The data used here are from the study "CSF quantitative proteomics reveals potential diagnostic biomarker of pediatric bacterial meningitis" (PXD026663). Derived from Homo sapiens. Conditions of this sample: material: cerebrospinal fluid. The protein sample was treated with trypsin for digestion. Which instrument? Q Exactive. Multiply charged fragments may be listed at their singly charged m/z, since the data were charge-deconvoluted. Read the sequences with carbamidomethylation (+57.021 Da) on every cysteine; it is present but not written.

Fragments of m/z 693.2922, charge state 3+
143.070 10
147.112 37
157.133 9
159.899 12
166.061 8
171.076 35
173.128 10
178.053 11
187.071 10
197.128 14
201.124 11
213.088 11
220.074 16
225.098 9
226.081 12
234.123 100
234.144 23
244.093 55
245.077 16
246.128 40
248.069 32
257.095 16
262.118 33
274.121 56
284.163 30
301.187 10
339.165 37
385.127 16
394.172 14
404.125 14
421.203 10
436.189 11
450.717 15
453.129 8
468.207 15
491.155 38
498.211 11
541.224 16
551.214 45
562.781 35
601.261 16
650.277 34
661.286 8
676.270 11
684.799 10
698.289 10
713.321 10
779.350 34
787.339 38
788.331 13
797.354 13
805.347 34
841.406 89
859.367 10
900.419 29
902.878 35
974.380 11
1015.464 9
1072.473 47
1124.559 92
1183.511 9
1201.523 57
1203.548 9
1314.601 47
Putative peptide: ICSCNEIEGDLHVDCEK
Conf.: secure, 99%
Chemical formula: C82H132N24O33S3; Precursor mass error: -0.1 ppm; Share of listed intensity explained: 41%; Bonds covered: 13 of 16; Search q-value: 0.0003; Source protein: SLIT and NTRK-like protein 1 (SLITRK1, Q96PX8); Observed mass: 2076.855 Da
Peaks accounted for:
147.11: y1
436.19: y3
551.21: y4
650.28: y5
787.34: y6
394.17: y6^2
900.42: y7
450.72: y7^2
1015.46: y8
1072.47: y9
1201.52: y10
601.26: y10^2
1314.60: y11
779.35: y13^2
859.37: y14^2
902.88: y15^2
274.12: b2
1183.51: y10-18
713.32: y12-18^2
974.38: y16-17^2
246.13: a2
404.13: internal-CNE
491.16: internal-SCNE